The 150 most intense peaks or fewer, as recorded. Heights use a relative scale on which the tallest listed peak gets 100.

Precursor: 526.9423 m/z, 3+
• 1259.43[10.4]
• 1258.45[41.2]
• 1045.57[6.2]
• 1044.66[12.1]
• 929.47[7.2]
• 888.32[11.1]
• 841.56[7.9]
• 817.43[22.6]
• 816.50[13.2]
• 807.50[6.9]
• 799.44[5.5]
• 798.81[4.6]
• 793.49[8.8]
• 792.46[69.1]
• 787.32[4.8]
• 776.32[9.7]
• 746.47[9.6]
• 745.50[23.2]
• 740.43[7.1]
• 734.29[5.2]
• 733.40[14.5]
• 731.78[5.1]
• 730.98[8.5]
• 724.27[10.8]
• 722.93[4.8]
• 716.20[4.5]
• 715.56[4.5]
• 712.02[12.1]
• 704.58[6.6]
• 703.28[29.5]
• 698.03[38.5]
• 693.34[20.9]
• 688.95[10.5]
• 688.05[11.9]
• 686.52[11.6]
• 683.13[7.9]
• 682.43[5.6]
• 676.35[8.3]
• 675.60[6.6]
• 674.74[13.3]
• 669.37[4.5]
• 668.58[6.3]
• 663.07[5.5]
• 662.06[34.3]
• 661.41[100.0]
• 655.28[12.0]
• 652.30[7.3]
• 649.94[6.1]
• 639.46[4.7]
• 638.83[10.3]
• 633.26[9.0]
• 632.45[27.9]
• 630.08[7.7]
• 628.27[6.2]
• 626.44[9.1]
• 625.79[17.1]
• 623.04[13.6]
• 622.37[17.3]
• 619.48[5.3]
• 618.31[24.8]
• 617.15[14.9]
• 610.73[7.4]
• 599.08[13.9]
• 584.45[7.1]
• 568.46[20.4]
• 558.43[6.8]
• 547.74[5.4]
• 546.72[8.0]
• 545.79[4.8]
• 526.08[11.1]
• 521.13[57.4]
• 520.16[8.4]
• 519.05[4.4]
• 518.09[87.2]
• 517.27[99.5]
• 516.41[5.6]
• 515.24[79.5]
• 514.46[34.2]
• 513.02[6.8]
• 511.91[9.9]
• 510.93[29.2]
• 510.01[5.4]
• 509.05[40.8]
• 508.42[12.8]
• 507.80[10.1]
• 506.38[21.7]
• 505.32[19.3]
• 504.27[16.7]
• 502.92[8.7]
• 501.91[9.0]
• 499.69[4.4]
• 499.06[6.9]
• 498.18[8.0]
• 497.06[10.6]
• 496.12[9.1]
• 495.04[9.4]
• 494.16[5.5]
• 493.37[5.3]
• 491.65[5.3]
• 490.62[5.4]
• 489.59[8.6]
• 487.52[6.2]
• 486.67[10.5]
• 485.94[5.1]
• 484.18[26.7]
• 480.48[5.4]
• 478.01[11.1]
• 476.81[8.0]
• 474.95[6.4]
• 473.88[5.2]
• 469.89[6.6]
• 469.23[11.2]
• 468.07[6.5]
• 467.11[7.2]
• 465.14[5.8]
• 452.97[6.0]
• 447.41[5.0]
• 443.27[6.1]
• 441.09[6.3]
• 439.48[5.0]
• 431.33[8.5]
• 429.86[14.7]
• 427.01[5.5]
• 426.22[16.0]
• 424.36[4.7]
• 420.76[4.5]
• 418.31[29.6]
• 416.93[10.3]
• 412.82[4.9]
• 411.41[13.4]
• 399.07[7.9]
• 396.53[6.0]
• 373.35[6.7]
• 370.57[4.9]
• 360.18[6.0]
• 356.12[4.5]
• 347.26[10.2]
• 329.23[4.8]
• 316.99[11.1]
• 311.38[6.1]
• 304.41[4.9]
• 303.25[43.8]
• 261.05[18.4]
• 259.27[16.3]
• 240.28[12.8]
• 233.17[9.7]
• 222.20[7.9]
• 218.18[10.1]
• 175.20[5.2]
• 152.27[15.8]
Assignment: EKADNYLLDVDKR (0.99)
PTMs: none | Elemental formula: C68H111N19O24 | Calculated mass: 1577.8049 Da | Precursor mass error: +0.1 ppm | Intensity explained: 26% | Bond coverage: 11 of 12 | Observed mass: 1577.805 Da
Fragment annotation: y_2^2 = 152.27; y_1 = 175.20; y_4^2 = 259.27; y_2 = 303.25; b_3 = 329.23; y_3 = 418.31; b_4-H2O = 426.22; y_7^2 = 429.86; y_4 = 517.27; p-H2O^3 = 521.13; b_5 = 558.43; y_9^2 = 568.46; y_10^2 = 625.79; y_5 = 632.45; y_5 M+1 = 633.26; b_11^2 = 638.83; y_11^2 = 661.41; y_6 = 745.50; y_6 M+1 = 746.47; b_7-H2O = 816.50

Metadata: Organisms in this study: Bathymodiolus thermophilus and Bathymodiolus azoricus. Proteins were digested with trypsin. Fragments were measured at unit resolution, so match them within 0.5 m/z.